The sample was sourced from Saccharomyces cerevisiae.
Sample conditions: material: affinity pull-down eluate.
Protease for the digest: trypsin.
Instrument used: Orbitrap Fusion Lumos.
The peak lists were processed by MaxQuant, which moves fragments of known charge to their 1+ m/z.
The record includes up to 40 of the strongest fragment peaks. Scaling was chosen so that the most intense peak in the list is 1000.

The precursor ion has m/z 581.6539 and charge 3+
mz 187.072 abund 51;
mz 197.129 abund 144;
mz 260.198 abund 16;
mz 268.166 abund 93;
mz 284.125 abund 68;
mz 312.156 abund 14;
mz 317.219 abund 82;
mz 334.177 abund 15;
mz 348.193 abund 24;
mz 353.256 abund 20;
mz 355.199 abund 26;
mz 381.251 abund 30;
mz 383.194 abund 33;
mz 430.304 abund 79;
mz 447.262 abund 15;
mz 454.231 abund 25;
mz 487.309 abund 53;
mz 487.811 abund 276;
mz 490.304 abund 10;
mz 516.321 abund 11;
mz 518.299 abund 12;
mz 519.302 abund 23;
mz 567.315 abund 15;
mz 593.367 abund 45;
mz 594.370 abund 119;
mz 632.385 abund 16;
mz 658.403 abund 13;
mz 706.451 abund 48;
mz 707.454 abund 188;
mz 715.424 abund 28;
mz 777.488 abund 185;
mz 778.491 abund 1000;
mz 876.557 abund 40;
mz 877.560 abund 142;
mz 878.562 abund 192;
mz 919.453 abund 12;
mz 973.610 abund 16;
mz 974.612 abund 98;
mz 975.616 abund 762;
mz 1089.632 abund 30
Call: LLISHLFPTNPEFSK (possible)
Observed mass: 1741.940 Da
Explained peaks:
919.453,y8